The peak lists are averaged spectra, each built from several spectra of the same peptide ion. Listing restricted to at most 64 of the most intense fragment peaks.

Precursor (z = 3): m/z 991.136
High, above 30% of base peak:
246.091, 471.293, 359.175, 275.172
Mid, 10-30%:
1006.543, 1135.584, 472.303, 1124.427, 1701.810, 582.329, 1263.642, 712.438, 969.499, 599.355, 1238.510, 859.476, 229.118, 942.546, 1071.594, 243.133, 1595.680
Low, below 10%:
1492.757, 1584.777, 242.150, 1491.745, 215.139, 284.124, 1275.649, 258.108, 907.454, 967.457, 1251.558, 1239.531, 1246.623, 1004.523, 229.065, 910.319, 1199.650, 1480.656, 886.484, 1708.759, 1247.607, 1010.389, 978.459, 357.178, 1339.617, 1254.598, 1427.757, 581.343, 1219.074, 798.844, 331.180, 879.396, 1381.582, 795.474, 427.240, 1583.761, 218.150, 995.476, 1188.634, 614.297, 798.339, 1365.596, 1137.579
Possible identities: {"MNIIN[Deamidated]GGEHADNNVDIQEFM[Oxidation]IQPVGAK": "85%", "MNIINGGEHADNN[Deamidated]VDIQEFM[Oxidation]IQPVGAK": "5%", "MNIINGGEHADN[Deamidated]NVDIQEFM[Oxidation]IQPVGAK": "5%"}
Monoisotopic mass: 2970.3852 Da | Matched intensity: 70% | Source protein: Enolase (eno, P0A6P9) | Position in protein: 151-177
Fragment assignments (best match): 218.15 is y2; 229.07 is b2-NH3; 229.12 is internal IN[Deamidated]; 242.15 is internal IQ; 246.09 is b2; 258.11 is internal QE; 275.17 is y3; 331.18 is a3; 357.18 is internal DIQ; 359.18 is b3; 471.29 is y5; 472.30 is y5 iso1; 582.33 is y6-NH3; 599.36 is y6; 712.44 is y7; 795.47 is y8-CH4SO; 798.34 is b15++; 798.84 is b15++ iso1; 859.48 is y8; 942.55 is y9-CH4SO; 1006.54 is y9; 1071.59 is y10-CH4SO; 1135.58 is y10; 1199.65 is y11-CH4SO; 1246.62 is y11-NH3; 1247.61 is y11-NH3 iso1; 1263.64 is y11; 1381.58 is b13; 1427.76 is y13-CH4SO; 1480.66 is b14; 1491.75 is y13; 1492.76 is y13 iso1; 1595.68 is b15; 1708.76 is b16

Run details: Sample origin: Escherichia coli. Fragmentation method: HCD.